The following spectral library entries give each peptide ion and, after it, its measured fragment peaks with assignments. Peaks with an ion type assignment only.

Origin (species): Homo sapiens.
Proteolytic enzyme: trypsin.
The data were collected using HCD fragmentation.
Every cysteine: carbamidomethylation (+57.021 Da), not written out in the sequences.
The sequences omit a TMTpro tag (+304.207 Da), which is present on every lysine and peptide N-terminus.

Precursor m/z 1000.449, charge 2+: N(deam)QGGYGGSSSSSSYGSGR
420.243 [1000] b(1)
1564.636 [386] y(17)-NH3 M+1
1563.644 [328] y(17)-NH3
1580.655 [281] y(17)
1176.492 [178] y(13) M+1
991.944 [173] p-NH3²⁺
175.119 [144] y(1)
1175.492 [132] y(13)
548.300 [129] b(2)
136.076 [117] immonium Y
825.407 [114] b(5)
305.216 [113] intact tag
376.194 [109] y(4)
626.289 [102] y(6)
158.093 [94] y(1)-NH3
662.342 [88] b(4)
713.320 [79] y(7)
539.256 [71] y(5)
Estimated probability: 99%